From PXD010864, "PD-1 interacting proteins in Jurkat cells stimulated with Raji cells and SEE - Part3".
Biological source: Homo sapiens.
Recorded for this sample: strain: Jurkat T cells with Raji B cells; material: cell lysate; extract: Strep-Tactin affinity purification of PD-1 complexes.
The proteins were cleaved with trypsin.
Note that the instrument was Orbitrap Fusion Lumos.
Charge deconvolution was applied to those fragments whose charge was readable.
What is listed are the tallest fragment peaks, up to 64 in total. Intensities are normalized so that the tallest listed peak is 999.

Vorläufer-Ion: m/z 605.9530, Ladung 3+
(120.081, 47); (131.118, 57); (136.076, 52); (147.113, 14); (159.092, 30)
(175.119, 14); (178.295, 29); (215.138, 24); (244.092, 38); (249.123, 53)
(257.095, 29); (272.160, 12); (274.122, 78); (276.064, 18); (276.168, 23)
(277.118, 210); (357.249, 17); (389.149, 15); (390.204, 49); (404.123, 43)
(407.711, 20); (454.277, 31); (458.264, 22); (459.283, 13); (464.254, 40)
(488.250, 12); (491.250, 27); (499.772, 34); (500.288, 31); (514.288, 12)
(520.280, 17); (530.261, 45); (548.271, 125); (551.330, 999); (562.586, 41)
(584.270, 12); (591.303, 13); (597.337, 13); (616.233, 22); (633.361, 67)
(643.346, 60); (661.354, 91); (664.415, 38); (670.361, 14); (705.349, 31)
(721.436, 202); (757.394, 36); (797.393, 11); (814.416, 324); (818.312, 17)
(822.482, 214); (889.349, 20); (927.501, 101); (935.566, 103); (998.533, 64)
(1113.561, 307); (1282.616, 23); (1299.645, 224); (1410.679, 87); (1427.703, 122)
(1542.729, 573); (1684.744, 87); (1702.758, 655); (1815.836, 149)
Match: IC(cam)DQWDALGSLTH(cam)SR - fair
Annotation: y1 +R (175.119) | y5 (670.361) | y6 +S (757.394) | y7 +G (814.416) | y7(2+) (407.711) | y8 +L (927.501) | y8(2+) (464.254) | y9 +A (998.533) | y9(2+) (499.772) | y10 +D (1113.561) | y11 +W (1299.645) | y12 +Q (1427.703) | y13 +D (1542.729) | y14 +C(cam) (1702.758) | b2 +IC(cam) (274.122) | b3 +D (389.149) | b6 +QWD (818.312) | b7 +A (889.349) | y7-NH3 (797.393) | y11-NH3 (1282.616) | y12-NH3 (1410.679) | y12-H2O(2+) (705.349) | y14-H2O (1684.744) | precursor (1815.836) | LT internal (215.138) | DQ internal (244.092) | C(cam)D internal (276.064) | C(cam)DQ internal (404.123) | imm W (159.092)